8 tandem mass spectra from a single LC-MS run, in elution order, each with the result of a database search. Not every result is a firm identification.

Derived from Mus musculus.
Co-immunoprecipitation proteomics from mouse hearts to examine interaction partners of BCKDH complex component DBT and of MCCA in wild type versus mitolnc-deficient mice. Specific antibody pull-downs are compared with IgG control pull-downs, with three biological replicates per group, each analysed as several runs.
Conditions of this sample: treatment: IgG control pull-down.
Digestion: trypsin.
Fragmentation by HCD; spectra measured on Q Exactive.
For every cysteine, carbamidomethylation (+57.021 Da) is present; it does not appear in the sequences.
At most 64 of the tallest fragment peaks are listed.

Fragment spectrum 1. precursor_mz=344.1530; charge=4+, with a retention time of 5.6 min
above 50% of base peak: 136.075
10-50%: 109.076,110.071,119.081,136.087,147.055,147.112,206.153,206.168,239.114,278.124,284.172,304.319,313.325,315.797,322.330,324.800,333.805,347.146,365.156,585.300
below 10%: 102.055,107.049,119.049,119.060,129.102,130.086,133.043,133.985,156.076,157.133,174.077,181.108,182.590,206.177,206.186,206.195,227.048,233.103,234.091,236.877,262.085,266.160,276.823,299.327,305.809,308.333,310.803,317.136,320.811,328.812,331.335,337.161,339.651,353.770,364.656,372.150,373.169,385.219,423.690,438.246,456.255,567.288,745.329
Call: (+26)-HNSYTCEATHK
ID confidence: fairly confident, 85%
Modifications: an acetaldehyde adduct on the N-terminus
Explained intensity: 56%
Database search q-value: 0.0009
Neutral mass: 1372.583 Da
Identified fragments:
147.112  y1
284.172  y2
385.219  y3
456.255  y4
585.300  y5
745.329  y6
373.169  y6++
423.690  y7++
278.124  b2
365.156  b3
129.102  y1-H2O
130.086  y1-NH3
266.160  y2-H2O
438.246  y4-H2O
567.288  y5-H2O
364.656  y6-NH3++
347.146  b3-H2O
174.077  b3-H2O++
136.087  a1
337.161  a3
339.651  p-H2O++++
234.091  internal TC-CO
239.114  internal TH
262.085  internal TC
102.055  imm(E)
110.071  imm(H)
133.043  imm(C(cam))
136.075  imm(Y)

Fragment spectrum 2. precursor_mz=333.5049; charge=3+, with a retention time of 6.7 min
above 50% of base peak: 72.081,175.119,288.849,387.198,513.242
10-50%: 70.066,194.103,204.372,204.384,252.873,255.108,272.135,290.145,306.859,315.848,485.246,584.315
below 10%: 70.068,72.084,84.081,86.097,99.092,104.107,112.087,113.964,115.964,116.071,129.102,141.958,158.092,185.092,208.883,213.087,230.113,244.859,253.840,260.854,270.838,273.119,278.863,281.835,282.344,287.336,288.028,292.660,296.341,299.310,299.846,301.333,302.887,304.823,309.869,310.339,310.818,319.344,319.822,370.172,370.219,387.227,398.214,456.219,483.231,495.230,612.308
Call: no reliable match
Neutral mass: 997.493 Da

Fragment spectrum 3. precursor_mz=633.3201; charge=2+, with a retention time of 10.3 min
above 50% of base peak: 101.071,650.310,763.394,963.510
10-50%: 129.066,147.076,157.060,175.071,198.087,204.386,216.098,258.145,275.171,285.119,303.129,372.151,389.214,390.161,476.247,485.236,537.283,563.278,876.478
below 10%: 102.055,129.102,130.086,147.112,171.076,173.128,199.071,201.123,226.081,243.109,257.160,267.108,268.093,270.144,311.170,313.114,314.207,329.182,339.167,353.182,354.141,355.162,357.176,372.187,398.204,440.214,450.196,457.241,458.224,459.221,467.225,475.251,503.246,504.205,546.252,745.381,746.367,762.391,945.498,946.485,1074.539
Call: SSQSLLSSSNQK
ID confidence: leaning, 75%
Neutral mass: 1264.626 Da
Identified fragments:
147.112  y1
275.171  y2
389.214  y3
476.247  y4
563.278  y5
650.310  y6
763.394  y7
876.478  y8
963.510  y9
175.071  b2
303.129  b3
390.161  b4
503.246  b5
129.102  y1-H2O
130.086  y1-NH3
257.160  y2-H2O
258.145  y2-NH3
372.187  y3-NH3
459.221  y4-NH3
546.252  y5-NH3
745.381  y7-H2O
746.367  y7-NH3
945.498  y9-H2O
946.485  y9-NH3
1074.539  y10-NH3
537.283  y10-H2O++
157.060  b2-H2O
285.119  b3-H2O
372.151  b4-H2O
485.236  b5-H2O
147.076  a2
475.251  a5
173.128  internal SL-CO
198.087  internal SQ-H2O
201.123  internal SL
216.098  internal SQ
243.109  internal NQ
311.170  internal QSL-H2O
314.207  internal SLL
329.182  internal QSL
101.071  imm(Q)

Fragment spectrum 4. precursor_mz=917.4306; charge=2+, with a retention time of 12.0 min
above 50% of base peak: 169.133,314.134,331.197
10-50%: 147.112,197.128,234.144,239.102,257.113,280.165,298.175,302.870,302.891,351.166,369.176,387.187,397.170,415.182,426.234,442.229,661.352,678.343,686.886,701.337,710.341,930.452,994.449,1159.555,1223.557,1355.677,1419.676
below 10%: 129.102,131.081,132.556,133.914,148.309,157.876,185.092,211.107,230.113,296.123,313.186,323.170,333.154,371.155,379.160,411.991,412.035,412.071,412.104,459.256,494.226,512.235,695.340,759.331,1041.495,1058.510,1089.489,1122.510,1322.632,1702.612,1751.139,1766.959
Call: (ac)-VDGTPVTQGM(ox)ETTQPSK
ID confidence: fairly confident, 85%
Modifications: acetylation on the N-terminus and oxidation on M10
Elemental formula: C75H124N20O31S
Explained intensity: 77%
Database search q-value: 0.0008
Neutral mass: 1832.847 Da
Identified fragments:
147.112  y1
234.144  y2
331.197  y3
459.256  y4
661.352  y6
994.449  y9
1122.510  y10
1223.557  y11
1322.632  y12
1419.676  y13
710.341  y13++
257.113  b2
314.134  b3
415.182  b4
512.235  b5
129.102  y1-H2O
313.186  y3-H2O
442.229  y4-NH3
930.452  y9-CH4SO
1058.510  y10-CH4SO
1159.555  y11-CH4SO
1355.677  y13-CH4SO
678.343  y13-CH4SO++
701.337  y13-H2O++
239.102  b2-H2O
296.123  b3-H2O
397.170  b4-H2O
494.226  b5-H2O
387.187  a4
169.133  internal PV-CO
185.092  internal PS
197.128  internal PV
230.113  internal TQ
280.165  internal TPV-H2O
298.175  internal TPV
371.155  internal DGTP
426.234  internal PVTQ

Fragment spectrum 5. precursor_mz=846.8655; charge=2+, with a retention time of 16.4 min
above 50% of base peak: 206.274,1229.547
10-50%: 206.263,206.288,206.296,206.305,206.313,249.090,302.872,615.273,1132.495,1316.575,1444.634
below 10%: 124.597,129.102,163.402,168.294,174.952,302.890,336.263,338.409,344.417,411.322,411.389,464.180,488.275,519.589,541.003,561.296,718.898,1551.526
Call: M(ox)TQSPSSM(diox)YASLGER
ID confidence: tentative, 40%
Neutral mass: 1691.716 Da
Identified fragments:
561.296  y5
1132.495  y10
1229.547  y11
615.273  y11++
1316.575  y12
1444.634  y13
249.090  b2
464.180  b4

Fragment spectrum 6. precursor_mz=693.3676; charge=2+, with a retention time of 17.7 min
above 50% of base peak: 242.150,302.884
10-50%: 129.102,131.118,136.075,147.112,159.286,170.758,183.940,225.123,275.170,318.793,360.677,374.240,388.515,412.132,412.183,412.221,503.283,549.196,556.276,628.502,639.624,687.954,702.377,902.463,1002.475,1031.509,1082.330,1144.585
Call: LQLEAQ(deam)AQEVQK
ID confidence: fairly confident, 95%
Modifications: deamidation on Q6
Elemental formula: C59H100N16O22
Explained intensity: 51%
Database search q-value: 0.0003
Neutral mass: 1384.721 Da
Identified fragments:
147.112  y1
275.170  y2
374.240  y3
503.283  y4
702.377  y6
902.463  y8
1031.509  y9
1144.585  y10
242.150  b2
129.102  y1-H2O
225.123  b2-NH3

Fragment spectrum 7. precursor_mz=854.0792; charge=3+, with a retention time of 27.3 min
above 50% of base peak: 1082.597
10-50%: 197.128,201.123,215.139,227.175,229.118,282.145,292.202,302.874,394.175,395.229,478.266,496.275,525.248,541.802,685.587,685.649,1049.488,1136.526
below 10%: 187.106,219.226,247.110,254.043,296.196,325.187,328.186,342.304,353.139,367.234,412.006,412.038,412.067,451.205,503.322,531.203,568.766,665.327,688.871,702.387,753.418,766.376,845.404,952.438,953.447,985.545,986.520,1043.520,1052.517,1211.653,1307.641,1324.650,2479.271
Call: DIVMTQSPSSLSVSAGEKVTM(ox)SCK selected as M+2
ID confidence: doubtful, 30%
Runners-up: DIVM(ox)TQSPSSLSVSAGEKVTMSCK selected as M+2, doubtful, 15%
Localization is not certain.
Neutral mass: 2559.216 Da (M+2 peak)
Identified fragments (first sequence):
394.175  y3
229.118  b2
328.186  b3
201.123  a2

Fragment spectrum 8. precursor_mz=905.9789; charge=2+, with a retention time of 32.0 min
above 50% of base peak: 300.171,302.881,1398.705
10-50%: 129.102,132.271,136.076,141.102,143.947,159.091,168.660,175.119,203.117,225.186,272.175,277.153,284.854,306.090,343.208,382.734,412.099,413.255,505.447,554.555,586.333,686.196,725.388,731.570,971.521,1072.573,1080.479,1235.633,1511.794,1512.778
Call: LWIYYTSNLASGVPAR
ID confidence: leaning, 75%
Neutral mass: 1809.943 Da
Identified fragments:
175.119  y1
343.208  y3
586.333  y6
971.521  y10
1072.573  y11
1235.633  y12
1398.705  y13
1511.794  y14
300.171  b2
413.255  b3
272.175  a2
277.153  internal IY
136.076  imm(Y)
159.091  imm(W)